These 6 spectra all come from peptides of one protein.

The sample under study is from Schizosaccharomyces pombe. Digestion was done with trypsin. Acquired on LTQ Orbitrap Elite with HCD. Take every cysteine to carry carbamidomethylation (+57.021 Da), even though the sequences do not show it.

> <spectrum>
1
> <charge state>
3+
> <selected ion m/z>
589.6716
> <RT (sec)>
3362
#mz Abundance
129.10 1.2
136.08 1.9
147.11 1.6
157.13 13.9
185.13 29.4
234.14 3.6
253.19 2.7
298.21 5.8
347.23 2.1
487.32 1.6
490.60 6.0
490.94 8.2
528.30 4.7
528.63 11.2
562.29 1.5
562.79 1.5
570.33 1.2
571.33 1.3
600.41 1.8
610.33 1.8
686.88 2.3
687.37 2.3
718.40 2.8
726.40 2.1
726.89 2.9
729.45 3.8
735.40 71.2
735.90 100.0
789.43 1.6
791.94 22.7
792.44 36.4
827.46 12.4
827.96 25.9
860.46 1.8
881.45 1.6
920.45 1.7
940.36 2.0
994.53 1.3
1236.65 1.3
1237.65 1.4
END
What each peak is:
| m/z | ion |
|---|---|
| 129.10 | y(1)-H2O |
| 147.11 | y(1) |
| 157.13 | a(2) |
| 185.13 | b(2) |
| 234.14 | y(2) |
| 298.21 | b(3) |
| 347.23 | y(3) |
| 490.60 | y(13)+++ |
| 490.94 | y(13)+++ isotope |
| 528.30 | y(14)+++ |
| 610.33 | PNRLE internal |
| 686.88 | y(12)++ |
| 687.37 | y(12)++ isotope |
| 718.40 | y(6) |
| 726.40 | y(13)-H2O++ |
| 726.89 | y(13)-NH3++ |
| 735.40 | y(13)++ |
| 735.90 | y(13)++ isotope |
| 789.43 | y(7) |
| 791.94 | y(14)++ |
| 792.44 | y(14)++ isotope |
| 827.46 | y(15)++ |
| 860.46 | y(8) |
Match: LALPNRLEAAEIELSK
Match confidence: near certain

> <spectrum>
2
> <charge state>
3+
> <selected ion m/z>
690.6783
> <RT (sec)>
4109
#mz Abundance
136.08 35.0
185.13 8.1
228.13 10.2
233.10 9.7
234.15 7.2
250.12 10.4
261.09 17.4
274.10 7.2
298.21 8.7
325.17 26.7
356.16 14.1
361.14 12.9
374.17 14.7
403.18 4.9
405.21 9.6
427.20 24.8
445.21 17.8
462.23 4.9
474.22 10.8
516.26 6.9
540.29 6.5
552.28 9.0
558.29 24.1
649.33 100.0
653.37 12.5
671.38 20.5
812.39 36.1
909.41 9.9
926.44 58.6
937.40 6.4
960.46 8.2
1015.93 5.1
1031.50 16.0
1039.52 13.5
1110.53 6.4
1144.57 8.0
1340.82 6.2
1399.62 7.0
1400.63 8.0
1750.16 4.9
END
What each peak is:
| m/z | ion |
|---|---|
| 136.08 | Imm-Y |
| 185.13 | IA internal |
| 228.13 | IN internal |
| 233.10 | a(2) |
| 234.15 | y(2) |
| 261.09 | b(2) |
| 274.10 | SDA internal |
| 298.21 | IAL internal |
| 325.17 | y(6)++ |
| 356.16 | b(3)-H2O |
| 361.14 | SSDA internal |
| 374.17 | b(3) |
| 403.18 | ISSD internal |
| 405.21 | y(4) |
| 427.20 | b(4)-H2O |
| 445.21 | b(4) |
| 540.29 | b(5)-H2O |
| 552.28 | y(5) |
| 558.29 | b(5) |
| 649.33 | y(6) |
| 653.37 | b(6)-H2O |
| 671.38 | b(6) |
| 812.39 | y(7) |
| 909.41 | y(8)-NH3 |
| 926.44 | y(8) |
| 960.46 | b(9) |
| 1031.50 | b(10) |
| 1039.52 | y(9) |
| 1144.57 | b(11) |
Match: EMIALISSDAINYPFGNSK
Match confidence: near certain

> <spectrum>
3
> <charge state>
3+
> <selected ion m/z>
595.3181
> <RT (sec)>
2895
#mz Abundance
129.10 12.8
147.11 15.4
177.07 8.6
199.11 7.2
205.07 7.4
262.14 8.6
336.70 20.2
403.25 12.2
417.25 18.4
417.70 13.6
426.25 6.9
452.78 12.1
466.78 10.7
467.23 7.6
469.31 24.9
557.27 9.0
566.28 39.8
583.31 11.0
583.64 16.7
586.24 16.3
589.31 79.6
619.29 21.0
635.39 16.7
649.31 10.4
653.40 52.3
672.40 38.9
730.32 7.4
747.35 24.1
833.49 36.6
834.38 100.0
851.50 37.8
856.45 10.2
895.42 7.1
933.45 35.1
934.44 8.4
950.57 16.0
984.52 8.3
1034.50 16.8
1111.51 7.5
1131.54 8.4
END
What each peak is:
| m/z | ion |
|---|---|
| 129.10 | y(1)-H2O |
| 147.11 | y(1) |
| 199.11 | PT internal |
| 262.14 | y(2) |
| 417.25 | b(8)-H2O++ |
| 417.70 | y(7)++ |
| 426.25 | b(8)++ |
| 466.78 | b(9)-H2O++ |
| 467.23 | y(8)++ |
| 469.31 | b(4) |
| 557.27 | y(10)-H2O++ |
| 566.28 | y(10)++ |
| 589.31 | precursor-H2O+++ |
| 619.29 | y(5) |
| 635.39 | b(6)-H2O |
| 649.31 | y(12)-H2O++ |
| 653.40 | b(6) |
| 730.32 | y(6)-NH3 |
| 747.35 | y(6) |
| 833.49 | b(8)-H2O |
| 834.38 | y(7) |
| 851.50 | b(8) |
| 933.45 | y(8) |
| 950.57 | b(9) |
| 1034.50 | y(9) |
| 1131.54 | y(10) |
Match: KLNLPSPTVSQDELDK
Match confidence: near certain

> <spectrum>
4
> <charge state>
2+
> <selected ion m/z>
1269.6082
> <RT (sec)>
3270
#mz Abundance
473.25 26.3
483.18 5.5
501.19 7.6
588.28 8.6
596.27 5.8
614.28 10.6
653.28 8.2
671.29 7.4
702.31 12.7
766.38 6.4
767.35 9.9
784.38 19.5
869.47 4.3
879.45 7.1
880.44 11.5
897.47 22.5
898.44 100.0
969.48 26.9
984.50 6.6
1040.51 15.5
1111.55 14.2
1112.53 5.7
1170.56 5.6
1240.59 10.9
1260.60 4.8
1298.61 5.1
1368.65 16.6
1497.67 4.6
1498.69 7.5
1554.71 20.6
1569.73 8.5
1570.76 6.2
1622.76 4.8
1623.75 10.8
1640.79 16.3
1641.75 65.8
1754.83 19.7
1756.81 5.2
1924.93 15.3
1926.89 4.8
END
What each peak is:
| m/z | ion |
|---|---|
| 473.25 | y(4) |
| 483.18 | b(4)-H2O |
| 501.19 | b(4) |
| 588.28 | y(5) |
| 596.27 | b(5)-H2O |
| 614.28 | b(5) |
| 653.28 | b(6)-H2O |
| 671.29 | b(6) |
| 702.31 | y(6) |
| 766.38 | b(7)-H2O |
| 767.35 | b(7)-NH3 |
| 784.38 | b(7) |
| 869.47 | a(8) |
| 879.45 | b(8)-H2O |
| 880.44 | b(8)-NH3 |
| 897.47 | b(8) |
| 898.44 | y(8) |
| 969.48 | y(9) |
| 984.50 | b(9) |
| 1040.51 | y(10) |
| 1111.55 | y(11) |
| 1170.56 | b(11) |
| 1240.59 | y(12) |
| 1260.60 | precursor-H2O++ |
| 1298.61 | b(13) |
| 1368.65 | y(14) |
| 1497.67 | y(15) |
| 1498.69 | b(15) |
| 1554.71 | y(16) |
| 1569.73 | b(16) |
| 1622.76 | b(17)-H2O |
| 1623.75 | b(17)-NH3 |
| 1640.79 | b(17) |
| 1641.75 | y(17) |
| 1754.83 | y(18) |
| 1924.93 | y(20) |
Match: ENEQLGLISGEGAEAAAPVNDPNSR
Match confidence: near certain

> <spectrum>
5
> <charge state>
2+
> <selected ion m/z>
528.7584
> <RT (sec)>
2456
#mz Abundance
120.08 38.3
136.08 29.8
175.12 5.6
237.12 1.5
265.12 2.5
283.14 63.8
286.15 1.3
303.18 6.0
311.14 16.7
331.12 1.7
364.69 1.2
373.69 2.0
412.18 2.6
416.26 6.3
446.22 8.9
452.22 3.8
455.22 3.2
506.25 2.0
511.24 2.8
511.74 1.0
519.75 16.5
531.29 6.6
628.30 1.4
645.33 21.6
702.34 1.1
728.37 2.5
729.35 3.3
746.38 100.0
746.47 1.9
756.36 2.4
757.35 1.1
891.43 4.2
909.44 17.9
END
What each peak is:
| m/z | ion |
|---|---|
| 120.08 | Imm-F |
| 136.08 | Imm-Y |
| 175.12 | y(1) |
| 237.12 | YT-CO internal |
| 265.12 | YT internal |
| 283.14 | a(2) |
| 286.15 | y(2)-NH3 |
| 303.18 | y(2) |
| 311.14 | b(2) |
| 331.12 | TND internal |
| 364.69 | y(6)-H2O++ |
| 373.69 | y(6)++ |
| 412.18 | b(3) |
| 416.26 | y(3) |
| 446.22 | y(7)-H2O++ |
| 455.22 | y(7)++ |
| 519.75 | precursor-H2O++ |
| 531.29 | y(4) |
| 628.30 | y(5)-NH3 |
| 645.33 | y(5) |
| 728.37 | y(6)-H2O |
| 729.35 | y(6)-NH3 |
| 746.38 | y(6) |
| 891.43 | y(7)-H2O |
| 909.44 | y(7) |
Match: FYTNDIQR
Match confidence: near certain

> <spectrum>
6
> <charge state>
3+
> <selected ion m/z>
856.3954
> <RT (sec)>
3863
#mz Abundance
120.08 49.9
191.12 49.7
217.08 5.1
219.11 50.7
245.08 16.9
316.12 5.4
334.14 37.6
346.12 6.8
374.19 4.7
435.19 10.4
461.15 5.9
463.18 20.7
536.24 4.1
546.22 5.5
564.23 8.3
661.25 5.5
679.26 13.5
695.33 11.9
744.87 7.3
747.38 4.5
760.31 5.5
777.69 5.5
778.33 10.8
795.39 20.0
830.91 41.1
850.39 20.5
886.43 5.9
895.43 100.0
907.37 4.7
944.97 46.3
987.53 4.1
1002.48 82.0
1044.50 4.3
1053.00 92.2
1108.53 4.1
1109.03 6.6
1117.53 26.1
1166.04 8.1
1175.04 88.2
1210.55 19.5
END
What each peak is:
| m/z | ion |
|---|---|
| 120.08 | Imm-F |
| 191.12 | a(2) |
| 217.08 | TD internal |
| 219.11 | b(2) |
| 245.08 | DE internal |
| 316.12 | ADE internal |
| 334.14 | b(3) |
| 346.12 | DET internal |
| 374.19 | y(6)++ |
| 435.19 | a(4) |
| 461.15 | DETD internal |
| 463.18 | b(4) |
| 536.24 | a(5) |
| 546.22 | b(5)-H2O |
| 564.23 | b(5) |
| 661.25 | b(6)-H2O |
| 679.26 | b(6) |
| 695.33 | y(12)++ |
| 744.87 | y(13)++ |
| 747.38 | y(6) |
| 760.31 | b(7)-H2O |
| 778.33 | b(7) |
| 795.39 | y(14)++ |
| 830.91 | y(15)++ |
| 850.39 | precursor-H2O+++ |
| 886.43 | y(16)-H2O++ |
| 895.43 | y(16)++ |
| 907.37 | b(8) |
| 944.97 | y(17)++ |
| 1002.48 | y(18)++ |
| 1053.00 | y(19)++ |
| 1117.53 | y(20)++ |
| 1166.04 | y(21)-H2O++ |
| 1175.04 | y(21)++ |
| 1210.55 | y(22)++ |
Match: FADETDVEATVGVLEEDATDRER
Match confidence: near certain

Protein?
Pre-mRNA-splicing factor cdc5 (cdc5, P39964).

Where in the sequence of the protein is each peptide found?
ENEQLGLISGEGAEAAAPVNDPNSR (109-133), KLNLPSPTVSQDELDK (311-326), FADETDVEATVGVLEEDATDRER (488-510), EMIALISSDAINYPFGNSK (563-581), FYTNDIQR (656-663), LALPNRLEAAEIELSK (723-738).

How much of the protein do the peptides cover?
They cover 107 of 757 residues (14%).